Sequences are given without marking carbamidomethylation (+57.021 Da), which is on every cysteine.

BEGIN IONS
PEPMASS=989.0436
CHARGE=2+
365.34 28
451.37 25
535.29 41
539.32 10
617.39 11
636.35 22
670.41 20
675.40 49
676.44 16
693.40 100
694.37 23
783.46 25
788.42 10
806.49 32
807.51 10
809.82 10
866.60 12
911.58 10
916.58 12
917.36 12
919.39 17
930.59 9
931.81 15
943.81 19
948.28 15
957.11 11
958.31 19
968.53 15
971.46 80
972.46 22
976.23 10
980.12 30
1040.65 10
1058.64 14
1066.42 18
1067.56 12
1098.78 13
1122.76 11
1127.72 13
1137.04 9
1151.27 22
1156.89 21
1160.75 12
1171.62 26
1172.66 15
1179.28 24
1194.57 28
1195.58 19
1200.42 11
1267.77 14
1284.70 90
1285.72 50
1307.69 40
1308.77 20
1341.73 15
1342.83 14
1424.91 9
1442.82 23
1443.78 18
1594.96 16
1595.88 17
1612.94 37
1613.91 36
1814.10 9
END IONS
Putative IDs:
#1 DLLASGILQM[Oxidation]ILGTGISMK [0.99]
Formula: C86H153N21O27S2; Calculated mass: 1976.0686 Da; Error: +2.0 ppm; Explained intensity: 67%; Order not shown by the fragments: L2-I7, G15-I16, S17-K19
Peak labels: 365.34 is y3 +SMK, 535.29 is y5 +GI, 636.35 is y6 +T, 693.40 is y7 +G, 806.49 is y8 +L, 919.39 is y9 +I, 1194.57 is y11 +QM[Oxidation], 1307.69 is y12 +L, 931.81 is y18 2+, 670.41 is b7, 783.46 is b8 +L, 911.58 is b9 +Q, 1058.64 is b10 +M[Oxidation], 1171.62 is b11 +I, 1284.70 is b12 +L, 1341.73 is b13 +G, 1442.82 is b14 +T, 1612.94 is b16 +GI, 675.40 is y7-H2O, 788.42 is y8-H2O, 539.32 is b6-H2O, 1040.65 is b10-H2O, 1267.77 is b12-NH3, 1594.96 is b16-H2O, 1595.88 is b16-NH3, 980.12 is precursor-H2O 2+, 676.44 is y7-H2O iso1, 694.37 is y7 iso1, 807.51 is y8 iso1, 1172.66 is b11 iso1, 1195.58 is y11 iso1, 1285.72 is b12 iso1, 1308.77 is y12 iso1, 1342.83 is b13 iso1, 1443.78 is b14 iso1, 1613.91 is b16 iso1

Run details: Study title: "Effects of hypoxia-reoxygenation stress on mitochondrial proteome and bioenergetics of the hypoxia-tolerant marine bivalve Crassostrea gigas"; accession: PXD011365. This sample is of Magallana gigas origin. Sample conditions: material: gill mitochondria; extract: phosphoprotein-enriched mitochondrial proteins. The digesting enzyme was trypsin. Fragment masses are of low resolution, good to about 0.5 m/z.